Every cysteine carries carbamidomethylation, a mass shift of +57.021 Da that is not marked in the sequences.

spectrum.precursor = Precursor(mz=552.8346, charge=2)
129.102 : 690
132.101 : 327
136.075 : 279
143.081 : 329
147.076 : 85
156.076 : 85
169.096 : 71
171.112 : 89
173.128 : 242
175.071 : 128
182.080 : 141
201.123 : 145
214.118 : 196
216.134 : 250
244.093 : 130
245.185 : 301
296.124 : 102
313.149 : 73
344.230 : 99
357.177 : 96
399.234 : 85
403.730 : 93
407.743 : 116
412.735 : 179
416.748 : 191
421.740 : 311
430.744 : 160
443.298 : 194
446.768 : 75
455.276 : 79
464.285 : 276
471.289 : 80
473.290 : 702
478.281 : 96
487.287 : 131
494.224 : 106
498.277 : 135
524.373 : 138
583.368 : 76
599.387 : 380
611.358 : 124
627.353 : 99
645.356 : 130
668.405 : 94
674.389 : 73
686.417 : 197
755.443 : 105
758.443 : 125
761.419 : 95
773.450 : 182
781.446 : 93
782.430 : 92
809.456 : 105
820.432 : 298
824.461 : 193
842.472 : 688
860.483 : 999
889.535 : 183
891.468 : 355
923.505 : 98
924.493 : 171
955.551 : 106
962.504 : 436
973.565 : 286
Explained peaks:
132.101 y1
245.185 y2
889.535 y9
216.134 b2
344.230 b3
443.298 b4
599.387 b6
686.417 b7
773.450 b8
860.483 b9
430.744 b9^2+
973.565 b10
487.287 b10^2+
668.405 b7-H2O
755.443 b8-H2O
842.472 b9-H2O
421.740 b9-H2O^2+
955.551 b10-H2O
478.281 b10-H2O^2+
Sequence: SKKVGVSSSIL
Estimated confidence: near certain, 99%
Alternatives: nothing close
Chemical formula: C48H89N13O16 | Precursor mass error: -0.3 ppm | Intensity explained: 40% | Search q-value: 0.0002 | Protein: Protein TANC2 (TANC2, Q9HCD6) | Residues: 826-836 | Neutral mass: 1103.655 Da | Residues the ladder does not order: S1-K2, G5-V6

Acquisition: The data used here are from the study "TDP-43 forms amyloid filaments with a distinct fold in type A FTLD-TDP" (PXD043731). This one is from Homo sapiens. The study determines cryo-EM structures of assembled TDP-43 filaments from prefrontal cortex of individuals with type A FTLD-TDP. Mass spectrometry of the sarkosyl-insoluble, pronase-treated filament fraction was used to identify post-translational modifications of assembled TDP-43. The two runs are STAGE-tip fractions of chymotryptic digests; there is no control group. Enzyme: chymotrypsin. The fragmentation method was HCD, and the measurements were made on Orbitrap Eclipse.